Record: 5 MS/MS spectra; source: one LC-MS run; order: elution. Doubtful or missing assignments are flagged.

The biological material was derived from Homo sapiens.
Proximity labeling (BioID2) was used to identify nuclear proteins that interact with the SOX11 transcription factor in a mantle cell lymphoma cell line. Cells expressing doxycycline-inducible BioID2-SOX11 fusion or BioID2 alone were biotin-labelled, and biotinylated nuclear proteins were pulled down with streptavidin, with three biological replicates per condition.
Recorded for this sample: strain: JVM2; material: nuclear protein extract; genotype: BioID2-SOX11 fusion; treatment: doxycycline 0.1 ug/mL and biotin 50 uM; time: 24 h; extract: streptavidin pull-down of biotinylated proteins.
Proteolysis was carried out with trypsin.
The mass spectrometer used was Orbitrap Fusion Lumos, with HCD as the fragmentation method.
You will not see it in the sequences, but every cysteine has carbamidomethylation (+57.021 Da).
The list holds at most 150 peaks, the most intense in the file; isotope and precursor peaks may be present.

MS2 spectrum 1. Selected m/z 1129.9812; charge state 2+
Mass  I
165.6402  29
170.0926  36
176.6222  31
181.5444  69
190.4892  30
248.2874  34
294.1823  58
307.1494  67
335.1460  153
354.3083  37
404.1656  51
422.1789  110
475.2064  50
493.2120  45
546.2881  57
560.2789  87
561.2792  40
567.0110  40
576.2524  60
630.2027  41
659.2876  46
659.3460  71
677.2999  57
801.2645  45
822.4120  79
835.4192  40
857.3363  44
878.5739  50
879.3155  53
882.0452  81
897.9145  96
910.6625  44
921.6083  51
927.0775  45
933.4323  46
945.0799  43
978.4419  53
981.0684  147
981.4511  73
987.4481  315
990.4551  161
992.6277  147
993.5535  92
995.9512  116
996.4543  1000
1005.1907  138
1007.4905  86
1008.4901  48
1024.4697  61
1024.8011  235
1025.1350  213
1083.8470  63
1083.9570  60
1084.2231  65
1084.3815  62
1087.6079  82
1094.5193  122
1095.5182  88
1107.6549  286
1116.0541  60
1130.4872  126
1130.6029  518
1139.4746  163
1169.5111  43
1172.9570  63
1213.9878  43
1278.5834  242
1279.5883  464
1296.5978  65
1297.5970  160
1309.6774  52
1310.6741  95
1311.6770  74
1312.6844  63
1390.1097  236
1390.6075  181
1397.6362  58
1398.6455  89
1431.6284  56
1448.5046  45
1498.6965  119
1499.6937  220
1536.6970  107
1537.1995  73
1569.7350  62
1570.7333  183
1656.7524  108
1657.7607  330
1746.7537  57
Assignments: none
Top candidate: no confident match

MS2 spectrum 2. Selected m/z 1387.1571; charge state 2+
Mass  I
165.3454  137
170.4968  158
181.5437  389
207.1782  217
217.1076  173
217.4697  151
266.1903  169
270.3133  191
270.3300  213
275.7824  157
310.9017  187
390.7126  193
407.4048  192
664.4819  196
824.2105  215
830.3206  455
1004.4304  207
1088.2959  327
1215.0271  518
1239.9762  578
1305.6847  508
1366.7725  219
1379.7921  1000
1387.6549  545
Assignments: none
Top candidate: no confident match

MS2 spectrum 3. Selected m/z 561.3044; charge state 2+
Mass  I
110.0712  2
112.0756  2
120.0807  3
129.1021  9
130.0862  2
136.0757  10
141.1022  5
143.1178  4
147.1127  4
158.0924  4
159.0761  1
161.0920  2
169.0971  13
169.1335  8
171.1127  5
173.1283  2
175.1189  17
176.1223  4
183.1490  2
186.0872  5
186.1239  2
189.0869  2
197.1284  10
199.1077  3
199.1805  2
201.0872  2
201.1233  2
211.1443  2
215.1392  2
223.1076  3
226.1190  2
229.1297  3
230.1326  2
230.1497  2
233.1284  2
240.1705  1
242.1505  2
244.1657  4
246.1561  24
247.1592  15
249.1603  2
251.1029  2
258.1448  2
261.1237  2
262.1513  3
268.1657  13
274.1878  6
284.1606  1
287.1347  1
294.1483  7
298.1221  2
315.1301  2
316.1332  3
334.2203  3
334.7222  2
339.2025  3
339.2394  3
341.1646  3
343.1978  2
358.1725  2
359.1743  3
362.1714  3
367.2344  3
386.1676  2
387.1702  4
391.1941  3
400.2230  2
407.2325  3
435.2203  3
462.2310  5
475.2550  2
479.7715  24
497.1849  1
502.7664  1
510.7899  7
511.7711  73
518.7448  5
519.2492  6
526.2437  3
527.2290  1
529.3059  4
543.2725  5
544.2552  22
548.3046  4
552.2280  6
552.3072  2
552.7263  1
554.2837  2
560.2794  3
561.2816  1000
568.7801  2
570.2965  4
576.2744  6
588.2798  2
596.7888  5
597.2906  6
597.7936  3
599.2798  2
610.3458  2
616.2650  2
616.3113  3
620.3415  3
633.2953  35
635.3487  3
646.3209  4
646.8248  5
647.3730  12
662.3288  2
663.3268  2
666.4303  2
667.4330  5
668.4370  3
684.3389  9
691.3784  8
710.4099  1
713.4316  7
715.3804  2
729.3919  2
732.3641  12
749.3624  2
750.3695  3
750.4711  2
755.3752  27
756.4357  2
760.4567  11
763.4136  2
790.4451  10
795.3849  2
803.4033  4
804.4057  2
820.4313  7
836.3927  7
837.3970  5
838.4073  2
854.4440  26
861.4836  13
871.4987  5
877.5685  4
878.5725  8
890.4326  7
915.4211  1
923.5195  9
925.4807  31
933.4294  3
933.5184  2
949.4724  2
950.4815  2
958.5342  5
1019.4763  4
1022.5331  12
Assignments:
mz,ion
147.1127,y1
294.1483,y2
407.2325,y3
570.2965,y4
684.3389,y5
755.3752,y6
854.4440,y7
925.4807,y8
1022.5331,y9
511.7711,y9 2+
197.1284,b2
268.1657,b3
367.2344,b4
715.3804,b7
129.1021,y1-H2O
130.0862,y1-NH3
230.1497,y2-CH4SO
620.3415,y5-CH4SO
691.3784,y6-CH4SO
790.4451,y7-CH4SO
861.4836,y8-CH4SO
958.5342,y9-CH4SO
479.7715,y9-CH4SO 2+
169.1335,a2
240.1705,a3
339.2394,a4
529.3059,prec-CH4SO 2+
242.1505,int AVA
339.2025,int PAVA
616.3113,int PAVANY
136.0757,Y immonium
Top candidate: VPAVANYIM(+15.99)K
Reliability: 99%
Another precursor seems to contribute: TPYIVLSGSGK, charge 2, m/z 561.31; its peaks: b2 199.1077, b3 362.1714, y5 435.2203, b4 475.2550, y6 548.3046, y7 647.3730, y8 760.4567, y9 923.5195

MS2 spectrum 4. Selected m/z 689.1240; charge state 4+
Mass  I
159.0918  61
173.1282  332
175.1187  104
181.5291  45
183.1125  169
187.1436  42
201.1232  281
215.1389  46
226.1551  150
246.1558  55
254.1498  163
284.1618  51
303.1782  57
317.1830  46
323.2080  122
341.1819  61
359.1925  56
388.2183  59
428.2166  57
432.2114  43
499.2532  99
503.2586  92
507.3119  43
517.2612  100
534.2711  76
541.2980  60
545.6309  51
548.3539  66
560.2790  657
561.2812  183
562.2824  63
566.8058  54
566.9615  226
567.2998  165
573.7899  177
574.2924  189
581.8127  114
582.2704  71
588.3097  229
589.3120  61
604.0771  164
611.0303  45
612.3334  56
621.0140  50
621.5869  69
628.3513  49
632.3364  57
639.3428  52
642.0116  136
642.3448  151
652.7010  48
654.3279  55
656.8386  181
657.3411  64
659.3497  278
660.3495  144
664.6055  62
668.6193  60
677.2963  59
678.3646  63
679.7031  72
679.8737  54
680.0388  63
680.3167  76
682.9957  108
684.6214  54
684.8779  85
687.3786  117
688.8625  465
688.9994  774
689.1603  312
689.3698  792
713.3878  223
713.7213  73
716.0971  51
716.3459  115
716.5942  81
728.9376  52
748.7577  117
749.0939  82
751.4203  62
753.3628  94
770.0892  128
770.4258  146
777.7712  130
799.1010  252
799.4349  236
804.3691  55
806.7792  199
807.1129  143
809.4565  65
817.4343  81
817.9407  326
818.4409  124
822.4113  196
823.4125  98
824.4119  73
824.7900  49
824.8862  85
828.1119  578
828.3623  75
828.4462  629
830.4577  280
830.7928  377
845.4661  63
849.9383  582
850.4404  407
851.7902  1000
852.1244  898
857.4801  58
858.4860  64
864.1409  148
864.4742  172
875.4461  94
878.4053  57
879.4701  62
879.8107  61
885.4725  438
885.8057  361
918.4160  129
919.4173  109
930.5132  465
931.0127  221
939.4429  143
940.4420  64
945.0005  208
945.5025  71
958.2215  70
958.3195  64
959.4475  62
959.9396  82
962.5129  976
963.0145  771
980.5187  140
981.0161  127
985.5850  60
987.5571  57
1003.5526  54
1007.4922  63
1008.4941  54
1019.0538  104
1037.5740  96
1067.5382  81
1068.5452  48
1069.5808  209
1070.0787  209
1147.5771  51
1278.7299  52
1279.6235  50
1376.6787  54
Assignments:
mz,ion
175.1187,y1
582.2704,y4
939.4429,y7
1067.5382,y8
534.2711,y8 2+
1279.6235,y10
1376.6787,y11
849.9383,y14 2+
566.9615,y14 3+
962.5129,y16 2+
642.0116,y16 3+
1019.0538,y17 2+
679.7031,y17 3+
1069.5808,y18 2+
713.3878,y18 3+
770.0892,y20 3+
799.1010,y21 3+
828.1119,y22 3+
851.7902,y23 3+
885.4725,y24 3+
201.1232,b2
359.1925,b4
830.4577,b9
875.4461,y7-CH4SO
817.9407,y14-CH4SO 2+
930.5132,y16-CH4SO 2+
1037.5740,y18-CH4SO 2+
183.1125,b2-H2O
254.1498,b3-H2O
341.1819,b4-H2O
428.2166,b5-H2O
173.1282,a2
684.6214,prec-H2O 4+
187.1436,int IT-CO
215.1389,int IT
226.1551,int PK
323.2080,int PKP
548.3539,int PKPPK
632.3364,int PPKPPD
567.2998,y14 3+ isotope
642.3448,y16 3+ isotope
680.0388,y17 3+ isotope
684.8779,prec-H2O 4+ isotope
713.7213,y18 3+ isotope
770.4258,y20 3+ isotope
799.4349,y21 3+ isotope
818.4409,y14-CH4SO 2+ isotope
828.4462,y22 3+ isotope
850.4404,y14 2+ isotope
852.1244,y23 3+ isotope
885.8057,y24 3+ isotope
931.0127,y16-CH4SO 2+ isotope
940.4420,y7 isotope
963.0145,y16 2+ isotope
1068.5452,y8 isotope
1070.0787,y18 2+ isotope
Top candidate: VTASSGITIPKPPKPPDKPLM(+15.99)PYM(+15.99)R
Reliability: 99%

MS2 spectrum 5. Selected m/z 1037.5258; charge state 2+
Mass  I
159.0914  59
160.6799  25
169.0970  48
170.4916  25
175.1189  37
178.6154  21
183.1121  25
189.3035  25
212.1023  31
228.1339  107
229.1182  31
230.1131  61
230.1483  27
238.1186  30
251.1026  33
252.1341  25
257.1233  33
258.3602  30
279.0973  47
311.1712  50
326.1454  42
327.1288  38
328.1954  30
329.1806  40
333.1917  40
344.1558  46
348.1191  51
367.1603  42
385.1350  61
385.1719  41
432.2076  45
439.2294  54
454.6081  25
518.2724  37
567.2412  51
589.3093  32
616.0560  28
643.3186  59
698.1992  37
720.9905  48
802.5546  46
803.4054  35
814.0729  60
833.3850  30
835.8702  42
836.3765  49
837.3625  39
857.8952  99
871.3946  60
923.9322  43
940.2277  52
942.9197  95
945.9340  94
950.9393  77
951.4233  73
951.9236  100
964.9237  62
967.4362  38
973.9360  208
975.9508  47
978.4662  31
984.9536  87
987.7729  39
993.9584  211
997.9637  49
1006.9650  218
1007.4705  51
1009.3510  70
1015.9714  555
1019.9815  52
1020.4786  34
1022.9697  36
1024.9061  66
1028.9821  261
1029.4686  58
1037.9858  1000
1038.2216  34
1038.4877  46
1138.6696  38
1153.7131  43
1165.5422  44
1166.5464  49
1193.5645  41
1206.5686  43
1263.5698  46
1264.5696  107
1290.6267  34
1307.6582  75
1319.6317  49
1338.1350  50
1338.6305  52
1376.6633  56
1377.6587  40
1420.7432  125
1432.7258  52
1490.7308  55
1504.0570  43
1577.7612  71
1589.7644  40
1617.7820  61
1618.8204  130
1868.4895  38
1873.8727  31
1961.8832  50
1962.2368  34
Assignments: none
Top candidate: not identified